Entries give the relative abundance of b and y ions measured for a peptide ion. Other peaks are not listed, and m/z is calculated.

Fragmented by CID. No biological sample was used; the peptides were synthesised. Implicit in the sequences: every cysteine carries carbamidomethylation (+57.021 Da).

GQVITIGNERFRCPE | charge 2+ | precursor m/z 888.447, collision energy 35
285.156 Th, 12.0 b3;
398.240 Th, 7.8 b4;
405.144 Th, 8.4 y3;
497.232 Th, 3.8 y7 2+;
499.287 Th, 13.4 b5;
554.254 Th, 2.5 y8 2+;
561.245 Th, 16.1 y4;
582.764 Th, 8.2 y9 2+;
608.328 Th, 7.0 b11 2+;
612.372 Th, 9.7 b6;
639.306 Th, 9.1 y10 2+;
669.393 Th, 13.1 b7;
686.378 Th, 100.0 b12 2+;
689.830 Th, 9.7 y11 2+;
708.313 Th, 37.1 y5;
746.372 Th, 17.6 y12 2+;
766.394 Th, 43.7 b13 2+;
783.436 Th, 7.8 b8;
795.906 Th, 11.1 y13 2+;
814.920 Th, 96.8 b14 2+;
864.414 Th, 59.0 y6;
912.479 Th, 13.8 b9;
993.457 Th, 3.1 y7;
1068.580 Th, 17.7 b10;
1107.500 Th, 3.7 y8;
1164.521 Th, 15.7 y9;
1215.648 Th, 9.1 b11;
1277.606 Th, 5.6 y10;
1371.749 Th, 10.7 b12;
1378.653 Th, 5.2 y11;
1491.737 Th, 2.5 y12;
1531.780 Th, 1.2 b13;
1590.806 Th, 0.2 y13

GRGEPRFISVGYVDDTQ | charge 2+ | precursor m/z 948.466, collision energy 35
271.151 Th, 0.1 b3;
363.151 Th, 0.2 y3;
400.194 Th, 9.8 b4;
457.254 Th, 0.3 b8 2+;
478.178 Th, 0.2 y4;
497.247 Th, 0.3 b5;
550.304 Th, 0.3 b10 2+;
577.246 Th, 1.7 y5;
578.815 Th, 0.6 b11 2+;
653.348 Th, 1.0 b6;
660.346 Th, 1.3 b12 2+;
700.346 Th, 0.3 y12 2+;
709.881 Th, 2.6 b13 2+;
740.310 Th, 0.6 y6;
767.394 Th, 54.5 b14 2+;
797.331 Th, 0.7 y7;
800.416 Th, 0.5 b7;
824.908 Th, 100.0 b15 2+;
875.431 Th, 3.0 b16 2+;
896.400 Th, 3.5 y8;
913.500 Th, 0.7 b8;
919.955 Th, 1.1 y16 2+;
983.432 Th, 1.5 y9;
1000.532 Th, 0.1 b9;
1096.516 Th, 0.1 y10;
1099.601 Th, 0.7 b10;
1156.622 Th, 0.3 b11;
1243.584 Th, 0.3 y11;
1319.686 Th, 0.2 b12;
1399.685 Th, 0.1 y12;
1418.754 Th, 0.1 b13;
1496.738 Th, 15.0 y13;
1533.781 Th, 0.1 b14;
1625.781 Th, 0.3 y14;
1648.808 Th, 0.1 b15;
1682.802 Th, 1.7 y15;
1749.855 Th, 0.1 b16

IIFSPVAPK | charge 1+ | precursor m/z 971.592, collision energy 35
315.203 Th, 13.4 y3;
374.244 Th, 4.5 b3;
414.271 Th, 2.4 y4;
461.276 Th, 11.8 b4;
511.324 Th, 100.0 y5;
558.329 Th, 7.1 b5;
598.356 Th, 40.7 y6;
657.397 Th, 18.0 b6;
728.434 Th, 70.2 b7;
745.424 Th, 44.5 y7;
825.487 Th, 6.7 b8;
858.508 Th, 5.0 y8

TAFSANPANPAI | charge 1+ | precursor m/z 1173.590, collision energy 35
407.193 Th, 0.2 b4;
414.235 Th, 2.7 y4;
582.325 Th, 45.8 y6;
592.273 Th, 9.5 b6;
689.325 Th, 4.0 b7;
696.367 Th, 13.3 y7;
760.362 Th, 13.0 b8;
767.405 Th, 1.9 y8;
854.437 Th, 6.4 y9;
874.405 Th, 100.0 b9;
971.458 Th, 9.3 b10;
1001.505 Th, 12.8 y10;
1042.495 Th, 34.8 b11;
1072.542 Th, 0.5 y11

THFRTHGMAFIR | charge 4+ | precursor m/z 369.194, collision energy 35
120.061 Th, 18.2 b2 2+;
144.605 Th, 1.0 y2 2+;
175.119 Th, 12.9 y1;
193.595 Th, 0.7 b3 2+;
215.115 Th, 1.1 b5 3+;
218.139 Th, 13.0 y3 2+;
239.114 Th, 7.7 b2;
253.658 Th, 5.4 y4 2+;
260.802 Th, 6.6 b6 3+;
277.815 Th, 1.0 y7 3+;
279.809 Th, 9.8 b7 3+;
288.203 Th, 52.9 y2;
319.178 Th, 5.7 y5 2+;
322.169 Th, 1.8 b5 2+;
323.489 Th, 25.9 b8 3+;
347.168 Th, 22.9 b9 3+;
347.689 Th, 22.9 y6 2+;
363.531 Th, 8.9 y9 3+;
386.182 Th, 1.2 b3;
390.699 Th, 6.3 b6 2+;
396.191 Th, 1.9 b10 3+;
412.554 Th, 33.0 y10 3+;
416.218 Th, 8.1 y7 2+;
419.209 Th, 100.0 b7 2+;
435.271 Th, 54.8 y3;
458.240 Th, 34.7 y11 3+;
466.742 Th, 2.3 y8 2+;
484.730 Th, 43.8 b8 2+;
506.309 Th, 55.0 y4;
520.248 Th, 90.1 b9 2+;
542.283 Th, 1.1 b4;
593.782 Th, 8.9 b10 2+;
618.327 Th, 1.0 y10 2+;
637.349 Th, 2.1 y5;
643.331 Th, 0.1 b5;
650.324 Th, 0.2 b11 2+;
694.370 Th, 0.4 y6;
837.411 Th, 0.1 b7

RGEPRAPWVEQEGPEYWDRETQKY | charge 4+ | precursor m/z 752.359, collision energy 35
214.130 Th, 0.7 b2;
223.126 Th, 0.2 b6 3+;
298.667 Th, 3.4 b5 2+;
310.176 Th, 6.4 y2;
313.823 Th, 0.1 y7 3+;
317.503 Th, 0.4 b8 3+;
334.185 Th, 1.9 b6 2+;
343.172 Th, 29.7 b3;
375.849 Th, 0.1 y8 3+;
393.540 Th, 0.3 b10 3+;
412.717 Th, 7.6 y6 2+;
430.203 Th, 0.1 y9 3+;
436.227 Th, 0.3 b11 3+;
438.235 Th, 0.9 y3;
440.225 Th, 0.2 b4;
470.230 Th, 0.6 y7 2+;
473.218 Th, 1.1 y10 3+;
475.751 Th, 5.2 b8 2+;
479.241 Th, 0.6 b12 3+;
498.248 Th, 0.9 b13 3+;
524.576 Th, 0.7 y12 3+;
525.286 Th, 7.9 b9 2+;
530.599 Th, 0.5 b14 3+;
539.282 Th, 3.2 y4;
563.270 Th, 3.0 y8 2+;
567.590 Th, 3.5 y13 3+;
573.613 Th, 0.3 b15 3+;
589.807 Th, 30.5 b10 2+;
596.326 Th, 1.8 b5;
610.276 Th, 0.5 y14 3+;
644.801 Th, 12.3 y9 2+;
653.290 Th, 0.4 y15 3+;
653.836 Th, 21.1 b11 2+;
667.363 Th, 3.6 b6;
668.325 Th, 1.8 y5;
686.313 Th, 0.7 y16 3+;
689.994 Th, 2.7 b17 3+;
709.323 Th, 2.0 y10 2+;
718.357 Th, 48.4 b12 2+;
728.336 Th, 0.4 b18 3+;
746.868 Th, 1.6 b13 2+;
757.849 Th, 0.3 y11 2+;
764.416 Th, 0.5 b7;
780.690 Th, 16.1 y18 3+;
786.360 Th, 21.6 y12 2+;
795.395 Th, 2.4 b14 2+;
804.369 Th, 0.7 y19 3+;
823.384 Th, 11.2 b20 3+;
856.403 Th, 0.2 y20 3+;
857.067 Th, 33.0 b21 3+;
859.916 Th, 100.0 b15 2+;
888.754 Th, 35.5 y21 3+;
914.910 Th, 3.4 y14 2+;
939.453 Th, 7.3 y7;
941.448 Th, 30.0 b16 2+;
942.451 Th, 83.2 b23 3+;
950.495 Th, 3.7 b8;
950.775 Th, 3.7 y23 3+;
979.432 Th, 7.4 y15 2+;
1028.966 Th, 1.2 y16 2+;
1034.487 Th, 2.5 b17 2+;
1049.564 Th, 0.7 b9;
1092.001 Th, 47.6 b18 2+;
1122.006 Th, 1.3 y17 2+;
1125.532 Th, 6.9 y8;
1170.532 Th, 2.2 y18 2+;
1178.607 Th, 11.2 b10;
1206.051 Th, 1.7 y19 2+;
1234.573 Th, 1.3 b20 2+;
1288.596 Th, 2.7 y9;
1306.665 Th, 0.2 b11;
1332.628 Th, 0.3 y21 2+;
1417.638 Th, 0.3 y10;
1435.708 Th, 0.3 b12;
1514.691 Th, 0.2 y11;
1571.713 Th, 0.5 y12

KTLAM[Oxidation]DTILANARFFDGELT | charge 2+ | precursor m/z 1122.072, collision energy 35
343.234 Th, 0.4 b3;
362.192 Th, 0.1 y3;
414.271 Th, 1.4 b4;
419.214 Th, 0.2 y4;
534.241 Th, 0.6 y5;
537.797 Th, 0.1 b10 2+;
561.307 Th, 1.2 b5;
585.283 Th, 0.4 y10 2+;
620.801 Th, 0.2 y11 2+;
630.337 Th, 0.4 b12 2+;
676.333 Th, 9.1 b6;
677.344 Th, 3.4 y12 2+;
681.309 Th, 1.5 y6;
708.387 Th, 1.3 b13 2+;
733.886 Th, 0.6 y13 2+;
777.381 Th, 1.4 b7;
781.922 Th, 0.6 b14 2+;
784.409 Th, 0.5 y14 2+;
828.377 Th, 2.3 y7;
841.923 Th, 1.5 y15 2+;
855.456 Th, 5.5 b15 2+;
890.465 Th, 6.7 b8;
912.969 Th, 100.0 b16 2+;
915.441 Th, 3.5 y16 2+;
941.480 Th, 3.4 b17 2+;
984.479 Th, 8.0 y8;
1003.549 Th, 7.7 b9;
1006.001 Th, 27.4 b18 2+;
1055.516 Th, 9.6 y9;
1058.025 Th, 2.6 y19 2+;
1062.543 Th, 47.0 b19 2+;
1074.586 Th, 5.7 b10;
1169.559 Th, 14.9 y10;
1188.629 Th, 2.8 b11;
1240.596 Th, 19.9 y11;
1259.666 Th, 1.8 b12;
1353.680 Th, 21.0 y12;
1415.767 Th, 2.9 b13;
1466.764 Th, 5.4 y13;
1562.836 Th, 1.0 b14;
1567.812 Th, 14.7 y14;
1682.838 Th, 4.5 y15;
1709.904 Th, 0.7 b15;
1824.931 Th, 0.4 b16;
1829.874 Th, 1.8 y16;
1900.911 Th, 2.0 y17

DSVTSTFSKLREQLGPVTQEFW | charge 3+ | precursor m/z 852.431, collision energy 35
302.135 Th, 0.7 b3;
352.166 Th, 8.1 y2;
403.182 Th, 2.1 b4;
477.232 Th, 0.4 b9 2+;
481.208 Th, 2.9 y3;
490.214 Th, 0.5 b5;
591.262 Th, 2.9 b6;
609.267 Th, 3.0 y4;
611.825 Th, 7.8 b11 2+;
676.346 Th, 3.5 b12 2+;
710.314 Th, 17.5 y5;
738.330 Th, 2.6 b7;
740.376 Th, 13.0 b13 2+;
745.375 Th, 1.7 y12 2+;
796.918 Th, 37.0 b14 2+;
801.917 Th, 1.3 y13 2+;
809.383 Th, 2.8 y6;
825.362 Th, 23.3 b8;
825.428 Th, 23.3 b15 2+;
873.955 Th, 0.5 b16 2+;
906.436 Th, 7.3 y7;
909.481 Th, 2.8 y15 2+;
923.489 Th, 80.5 b17 2+;
953.457 Th, 1.3 b9;
963.457 Th, 14.3 y8;
974.013 Th, 25.8 b18 2+;
983.015 Th, 7.0 y16 2+;
1033.539 Th, 8.5 y17 2+;
1038.042 Th, 25.9 b19 2+;
1066.542 Th, 2.6 b10;
1077.055 Th, 10.8 y18 2+;
1102.563 Th, 100.0 b20 2+;
1127.579 Th, 12.2 y19 2+;
1177.113 Th, 27.0 y20 2+;
1204.600 Th, 1.4 y10;
1222.643 Th, 0.2 b11;
1333.642 Th, 1.6 y11;
1351.685 Th, 0.1 b12;
1479.744 Th, 0.1 b13;
1489.743 Th, 0.1 y12;
1592.828 Th, 0.2 b14;
1649.849 Th, 0.1 b15

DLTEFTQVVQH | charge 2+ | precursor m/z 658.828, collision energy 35
229.118 Th, 9.2 b2;
284.135 Th, 12.8 y2;
330.166 Th, 14.6 b3;
356.193 Th, 2.9 y6 2+;
383.204 Th, 30.5 y3;
429.727 Th, 6.4 y7 2+;
459.209 Th, 15.5 b4;
482.272 Th, 40.3 y4;
494.248 Th, 7.7 y8 2+;
544.772 Th, 100.0 y9 2+;
601.314 Th, 47.6 y10 2+;
606.277 Th, 35.0 b5;
610.331 Th, 47.4 y5;
707.325 Th, 22.9 b6;
711.378 Th, 68.7 y6;
835.383 Th, 21.2 b7;
858.447 Th, 83.0 y7;
934.452 Th, 32.3 b8;
987.489 Th, 36.7 y8;
1033.520 Th, 20.1 b9;
1088.537 Th, 18.7 y9;
1161.579 Th, 10.1 b10;
1201.621 Th, 0.2 y10

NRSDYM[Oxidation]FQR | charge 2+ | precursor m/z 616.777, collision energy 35
175.119 Th, 3.2 y1;
237.109 Th, 2.1 b4 2+;
271.151 Th, 7.8 b2;
299.144 Th, 0.7 y4 2+;
303.178 Th, 3.0 y2;
358.183 Th, 2.5 b3;
392.158 Th, 2.3 b6 2+;
438.189 Th, 3.8 y6 2+;
450.246 Th, 6.7 y3;
465.692 Th, 2.0 b7 2+;
473.210 Th, 100.0 b4;
481.705 Th, 1.1 y7 2+;
529.722 Th, 5.6 b8 2+;
559.756 Th, 9.0 y8 2+;
597.281 Th, 11.8 y4;
636.274 Th, 2.3 b5;
760.345 Th, 63.1 y5;
783.309 Th, 8.7 b6;
875.372 Th, 5.9 y6;
930.377 Th, 5.5 b7;
962.404 Th, 11.1 y7;
1058.436 Th, 10.4 b8

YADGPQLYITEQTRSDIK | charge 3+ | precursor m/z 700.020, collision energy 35
235.108 Th, 5.9 b2;
260.197 Th, 3.3 y2;
350.135 Th, 3.3 b3;
360.206 Th, 1.9 y6 2+;
407.156 Th, 3.9 b4;
424.235 Th, 1.9 y7 2+;
462.256 Th, 2.2 y4;
539.280 Th, 2.0 y9 2+;
595.822 Th, 6.8 y10 2+;
618.357 Th, 7.0 y5;
632.267 Th, 2.2 b6;
677.354 Th, 9.3 y11 2+;
719.405 Th, 1.9 y6;
733.896 Th, 4.6 y12 2+;
745.352 Th, 2.7 b7;
818.902 Th, 2.4 b14 2+;
846.452 Th, 22.4 y14 2+;
847.463 Th, 4.5 y7;
862.418 Th, 7.6 b15 2+;
874.963 Th, 25.1 y15 2+;
908.415 Th, 2.7 b8;
919.931 Th, 11.3 b16 2+;
932.476 Th, 100.0 y16 2+;
1077.553 Th, 0.4 y9;
1122.547 Th, 1.4 b10;
1190.638 Th, 9.9 y10;
1251.589 Th, 2.1 b11

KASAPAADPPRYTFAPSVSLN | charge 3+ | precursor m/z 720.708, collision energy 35
228.134 Th, 0.5 b5 2+;
246.145 Th, 1.0 y2;
299.171 Th, 0.8 b7 2+;
333.177 Th, 2.2 y3;
358.208 Th, 0.2 b4;
405.211 Th, 1.8 b9 2+;
432.245 Th, 0.8 y4;
453.738 Th, 0.4 b10 2+;
455.261 Th, 0.6 b5;
519.277 Th, 1.8 y5;
526.298 Th, 0.4 b6;
597.336 Th, 1.2 b7;
613.320 Th, 3.1 b12 2+;
616.330 Th, 16.9 y6;
663.844 Th, 8.1 b13 2+;
676.354 Th, 6.8 y12 2+;
687.367 Th, 9.0 y7;
712.362 Th, 28.3 b8;
737.378 Th, 25.4 b14 2+;
772.896 Th, 100.0 b15 2+;
782.394 Th, 1.3 y14 2+;
809.415 Th, 2.2 b9;
817.912 Th, 1.9 y15 2+;
834.436 Th, 4.9 y8;
853.431 Th, 2.6 y16 2+;
864.939 Th, 9.3 b17 2+;
901.957 Th, 2.6 y17 2+;
906.468 Th, 0.9 b10;
914.473 Th, 76.6 b18 2+;
937.476 Th, 0.8 y18 2+;
957.989 Th, 23.7 b19 2+;
1014.531 Th, 27.1 b20 2+;
1016.510 Th, 4.6 y20 2+;
1062.569 Th, 0.5 b11;
1098.547 Th, 0.5 y10;
1225.632 Th, 0.1 b12;
1326.680 Th, 0.2 b13;
1351.700 Th, 0.2 y12;
1448.753 Th, 0.1 y13